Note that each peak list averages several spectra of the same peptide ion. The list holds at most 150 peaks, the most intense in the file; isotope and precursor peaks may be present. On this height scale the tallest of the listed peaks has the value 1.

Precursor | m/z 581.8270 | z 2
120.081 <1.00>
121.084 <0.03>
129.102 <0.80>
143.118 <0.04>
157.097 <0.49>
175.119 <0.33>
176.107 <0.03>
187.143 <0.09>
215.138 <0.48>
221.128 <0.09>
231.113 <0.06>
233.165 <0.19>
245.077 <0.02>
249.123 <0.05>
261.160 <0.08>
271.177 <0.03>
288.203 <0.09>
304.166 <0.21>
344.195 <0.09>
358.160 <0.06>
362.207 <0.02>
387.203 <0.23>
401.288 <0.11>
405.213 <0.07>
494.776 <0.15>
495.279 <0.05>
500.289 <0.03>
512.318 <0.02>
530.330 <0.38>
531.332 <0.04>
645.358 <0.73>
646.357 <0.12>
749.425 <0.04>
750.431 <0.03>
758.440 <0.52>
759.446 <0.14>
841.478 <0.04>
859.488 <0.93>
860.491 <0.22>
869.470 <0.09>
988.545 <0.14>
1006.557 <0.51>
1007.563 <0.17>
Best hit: (+43.01)-LFTLDELIR, probability 99%
Chemical formula: C53H87N13O16
Explained intensity: 93%
Bond coverage: 8 of 8
From protein: dTDP-4-dehydrorhamnose 3,5-epimerase (rfbC, P37745)
Protein's organism: Escherichia coli
Stretches of unproven order: none
Peak assignments: 120.081 (F immonium), 121.084 (F immonium 13C), 129.102 (a1), 157.097 (b1), 175.119 (y1), 187.143 (TL-28 internal), 215.138 (TL internal), 221.128 (FT-28 internal), 231.113 (FT-18 internal), 245.077 (DE internal), 249.123 (FT internal), 271.177 (y2-17), 288.203 (y2), 304.166 (b2), 344.195 (FTL-18 internal), 358.160 (LDE internal), 362.207 (FTL internal), 387.203 (b3-18), 401.288 (y3), 405.213 (b3), 494.776 (y8-18^2), 495.279 (y8-18^2 13C), 500.289 (b4-18), 512.318 (y4-18), 530.330 (y4), 531.332 (y4 13C), 645.358 (y5), 646.357 (y5 13C), 758.440 (y6), 759.446 (y6 13C), 841.478 (y7-18), 859.488 (y7), 860.491 (y7 13C), 1006.557 (y8), 1007.563 (y8 13C)

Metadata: Biological source: Escherichia coli. MS/MS fragmentation: HCD.